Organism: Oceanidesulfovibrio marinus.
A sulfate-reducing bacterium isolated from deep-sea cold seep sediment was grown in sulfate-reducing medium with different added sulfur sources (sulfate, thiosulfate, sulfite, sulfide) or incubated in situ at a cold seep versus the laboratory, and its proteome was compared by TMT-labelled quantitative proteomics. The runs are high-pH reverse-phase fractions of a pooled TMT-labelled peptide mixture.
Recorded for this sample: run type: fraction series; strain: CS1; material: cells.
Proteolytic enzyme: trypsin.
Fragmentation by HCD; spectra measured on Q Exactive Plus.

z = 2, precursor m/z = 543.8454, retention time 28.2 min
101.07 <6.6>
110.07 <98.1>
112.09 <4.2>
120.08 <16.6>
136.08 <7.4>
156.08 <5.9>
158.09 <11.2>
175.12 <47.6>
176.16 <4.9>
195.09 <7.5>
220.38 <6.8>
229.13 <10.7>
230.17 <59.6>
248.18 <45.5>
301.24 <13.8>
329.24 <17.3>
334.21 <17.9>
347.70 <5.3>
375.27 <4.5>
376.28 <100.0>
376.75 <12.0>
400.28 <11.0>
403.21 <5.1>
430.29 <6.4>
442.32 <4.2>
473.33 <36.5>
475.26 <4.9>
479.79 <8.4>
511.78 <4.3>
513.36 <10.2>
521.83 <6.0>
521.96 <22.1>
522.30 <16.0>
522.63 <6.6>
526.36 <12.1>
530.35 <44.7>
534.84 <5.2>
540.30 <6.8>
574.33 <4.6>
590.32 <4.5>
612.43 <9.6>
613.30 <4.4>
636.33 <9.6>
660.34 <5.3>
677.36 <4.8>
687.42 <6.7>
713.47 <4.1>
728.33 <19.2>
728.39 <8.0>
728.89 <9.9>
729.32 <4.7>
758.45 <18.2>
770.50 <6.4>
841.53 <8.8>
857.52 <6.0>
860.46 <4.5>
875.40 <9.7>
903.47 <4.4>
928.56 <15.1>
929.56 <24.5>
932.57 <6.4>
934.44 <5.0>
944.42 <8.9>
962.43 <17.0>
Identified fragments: 175.12 y1 +R, 475.26 y5, 574.33 y6 +V, 687.42 y7 +L, 758.45 y8 +A, 329.24 b1 +[TMT6plex]-V, 400.28 b2 +A, 513.36 b3 +L, 612.43 b4 +V, 713.47 b5 +T, 770.50 b6 +G, 841.53 b7 +A, 158.09 y1-NH3, 229.13 y2-NH3, 301.24 a1, 534.84 p-H2O 2+, 112.09 immonium R-NH3, 230.17 whole tag
Rank 1: [TMT6plex]-VALVTGAAR
Conf.: 0.99
Close rivals: none found
Modified residues: a TMT 6/10/11-plex tag on the N-terminus
Molecular formula: C45[13C]4H88N13[15N]O13
Calculated mass: 1085.6760 Da
Precursor error: +0.2 ppm
Share of listed intensity explained: 27%
Bond coverage: 8 of 8
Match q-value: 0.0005
Protein match: SDR family oxidoreductase (DQK91_05295, A0A6P1ZL74)
Location: 9-17
Order not shown by the fragments: none